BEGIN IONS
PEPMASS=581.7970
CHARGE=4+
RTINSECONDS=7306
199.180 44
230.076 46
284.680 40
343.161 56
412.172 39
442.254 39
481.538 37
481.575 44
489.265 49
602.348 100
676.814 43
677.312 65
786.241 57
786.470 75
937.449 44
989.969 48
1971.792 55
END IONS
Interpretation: KGPAAERDYSNYWAIINDLK (weak, 60%)
Matched peaks:
602.348,y5
786.470,y7
677.312,b12++ isotope
343.161,int(IND)
489.265,y4
676.814,b12++

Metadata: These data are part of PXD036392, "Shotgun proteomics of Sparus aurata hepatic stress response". The sample originates from Sparus aurata. Sample conditions: material: liver; trial: net handling; time: 45 days. The digest was prepared with trypsin. Acquired on Q Exactive.